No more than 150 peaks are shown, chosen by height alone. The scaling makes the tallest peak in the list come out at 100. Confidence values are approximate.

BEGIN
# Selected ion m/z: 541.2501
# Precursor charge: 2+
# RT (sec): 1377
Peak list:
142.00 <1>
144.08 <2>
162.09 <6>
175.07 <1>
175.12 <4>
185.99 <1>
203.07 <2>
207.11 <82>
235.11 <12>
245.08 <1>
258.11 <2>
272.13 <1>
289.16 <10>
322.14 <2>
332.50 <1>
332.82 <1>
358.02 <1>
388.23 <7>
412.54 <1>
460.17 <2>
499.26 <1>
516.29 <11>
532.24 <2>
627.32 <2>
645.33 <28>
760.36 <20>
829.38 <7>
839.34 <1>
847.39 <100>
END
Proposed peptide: SFSDEQVNR (very high, 99%)
Precursor error: +1.9 ppm | Explained intensity: 95% | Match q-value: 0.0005 | Precursor neutral mass: 1080.486 Da | Order not shown by the fragments: S1-F2
Peaks accounted for: 175.07 (int(SD-CO)), 175.12 (y1), 203.07 (int(SD)), 207.11 (a2), 235.11 (b2), 245.08 (int(DE)), 258.11 (int(EQ)), 272.13 (y2-NH3), 289.16 (y2), 322.14 (b3), 388.23 (y3), 460.17 (int(SDEQ)), 499.26 (y4-NH3), 516.29 (y4), 532.24 (p-H2O++), 627.32 (y5-H2O), 645.33 (y5), 760.36 (y6), 829.38 (y7-H2O), 847.39 (y7)

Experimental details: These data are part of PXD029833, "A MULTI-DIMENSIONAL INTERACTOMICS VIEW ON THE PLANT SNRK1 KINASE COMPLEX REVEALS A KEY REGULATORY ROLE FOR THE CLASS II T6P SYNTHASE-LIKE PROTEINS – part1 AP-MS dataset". The specimen is from Arabidopsis thaliana. Digestion enzyme: trypsin.